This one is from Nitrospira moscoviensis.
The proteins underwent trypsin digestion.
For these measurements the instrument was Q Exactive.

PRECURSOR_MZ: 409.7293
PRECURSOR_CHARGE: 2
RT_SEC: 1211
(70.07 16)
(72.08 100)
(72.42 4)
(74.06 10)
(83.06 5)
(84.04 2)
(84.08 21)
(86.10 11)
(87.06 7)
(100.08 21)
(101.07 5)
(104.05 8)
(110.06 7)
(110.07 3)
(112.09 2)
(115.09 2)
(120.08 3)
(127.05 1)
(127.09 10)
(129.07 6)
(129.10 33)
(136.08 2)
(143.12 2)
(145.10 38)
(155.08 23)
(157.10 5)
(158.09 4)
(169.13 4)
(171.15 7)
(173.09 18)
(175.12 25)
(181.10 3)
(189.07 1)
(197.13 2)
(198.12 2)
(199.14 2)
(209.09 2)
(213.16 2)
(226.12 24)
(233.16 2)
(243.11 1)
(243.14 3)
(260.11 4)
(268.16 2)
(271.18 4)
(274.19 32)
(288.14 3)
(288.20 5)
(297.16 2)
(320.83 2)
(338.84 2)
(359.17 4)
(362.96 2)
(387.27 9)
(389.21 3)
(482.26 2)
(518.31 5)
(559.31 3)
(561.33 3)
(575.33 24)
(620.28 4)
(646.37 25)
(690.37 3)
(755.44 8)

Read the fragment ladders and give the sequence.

For precursor m/z 409.7293 and charge 2+: neutral mass 817.444 Da.

The y ions, taken from the C-terminus, build up from water plus a proton (19.018):
y1 175.12: +156.10 = R
y2 288.20: +113.08 = L/I
y3 387.27: +99.07 = V
y4 518.31: +131.04 = M
y5 575.33: +57.02 = G
y6 646.37: +71.04 = A
From the final y ion to the full peptide (MH+): 172.08 = tentatively A + T, order unknown

These singly charged ions give only part of the sequence: [172.08 Da]AGMVLR. Mass does not tell L from I, so L stands for either.

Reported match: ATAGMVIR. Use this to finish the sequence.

172.08 Da is AT, whose residues add up to 172.085.
Total: 817.448 Da calculated, 817.444 Da from the precursor.

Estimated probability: 99%
Annotation: 72.08 -> Imm-V; 74.06 -> Imm-T; 86.10 -> Imm-L/I; 101.07 -> int(AG-CO); 104.05 -> Imm-M; 112.09 -> Imm-R-NH3; 129.07 -> int(AG); 145.10 -> a2; 155.08 -> b2-H2O; 158.09 -> y1-NH3; 173.09 -> b2; 175.12 -> y1; 189.07 -> int(GM); 213.16 -> int(VI); 226.12 -> b3-H2O; 260.11 -> int(AGM); 271.18 -> y2-NH3; 288.14 -> int(GMV); 288.20 -> y2; 359.17 -> int(AGMV); 387.27 -> y3; 518.31 -> y4; 575.33 -> y5; 646.37 -> y6